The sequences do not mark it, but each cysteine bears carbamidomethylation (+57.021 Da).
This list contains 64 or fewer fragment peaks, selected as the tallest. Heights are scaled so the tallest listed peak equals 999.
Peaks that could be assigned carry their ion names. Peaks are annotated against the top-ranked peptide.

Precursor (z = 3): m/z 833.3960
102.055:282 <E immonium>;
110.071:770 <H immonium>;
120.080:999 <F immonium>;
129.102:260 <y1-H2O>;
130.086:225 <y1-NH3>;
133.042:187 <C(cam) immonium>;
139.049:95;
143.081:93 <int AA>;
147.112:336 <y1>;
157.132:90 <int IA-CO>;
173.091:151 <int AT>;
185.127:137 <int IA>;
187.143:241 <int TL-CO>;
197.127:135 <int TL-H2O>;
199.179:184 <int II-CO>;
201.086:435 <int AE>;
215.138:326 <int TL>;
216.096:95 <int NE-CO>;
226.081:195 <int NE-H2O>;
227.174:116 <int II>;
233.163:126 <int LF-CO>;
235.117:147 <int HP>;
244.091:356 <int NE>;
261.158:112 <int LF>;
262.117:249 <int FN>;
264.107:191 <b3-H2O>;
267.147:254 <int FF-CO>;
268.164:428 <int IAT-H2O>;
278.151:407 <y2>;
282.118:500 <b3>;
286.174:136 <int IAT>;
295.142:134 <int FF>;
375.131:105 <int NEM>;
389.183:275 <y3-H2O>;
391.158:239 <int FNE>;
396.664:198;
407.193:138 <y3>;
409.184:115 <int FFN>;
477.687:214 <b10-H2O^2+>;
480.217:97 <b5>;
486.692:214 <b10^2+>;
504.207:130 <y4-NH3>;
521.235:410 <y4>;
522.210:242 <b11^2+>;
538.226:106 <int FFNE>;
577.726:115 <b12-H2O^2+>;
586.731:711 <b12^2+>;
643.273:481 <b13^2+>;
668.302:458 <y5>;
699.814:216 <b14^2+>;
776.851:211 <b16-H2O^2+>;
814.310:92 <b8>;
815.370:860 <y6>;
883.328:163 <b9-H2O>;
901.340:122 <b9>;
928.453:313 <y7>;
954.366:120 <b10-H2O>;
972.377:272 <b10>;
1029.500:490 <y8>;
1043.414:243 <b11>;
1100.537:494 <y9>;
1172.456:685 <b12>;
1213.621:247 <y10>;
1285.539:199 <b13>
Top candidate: SGHPTSSCSAAEIIATLFFNEMK (secure)
Monoisotopic mass: 2497.1617 Da
Precursor mass error: +1.8 ppm
Bond coverage: 17 of 22
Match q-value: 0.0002
Protein match: Transketolase (bma-tkt-1, A0A0K0IYT1)
Precursor neutral mass: 2497.166 Da
Residues the ladder does not order: S1-H3, P4-T5, S6-C8

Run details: In terms of species, the sample is from Brugia malayi. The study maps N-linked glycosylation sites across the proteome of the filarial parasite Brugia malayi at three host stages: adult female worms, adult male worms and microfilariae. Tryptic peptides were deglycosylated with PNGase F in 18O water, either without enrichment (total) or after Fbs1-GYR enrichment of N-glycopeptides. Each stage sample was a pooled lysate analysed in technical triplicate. Sample details: material: microfilariae; time: microfilariae; treatment: PNGase F deglycosylation in 18O water; extract: total tryptic peptides (no enrichment). The digestion used trypsin. The mass spectrometer used was Q Exactive, with HCD as the fragmentation method.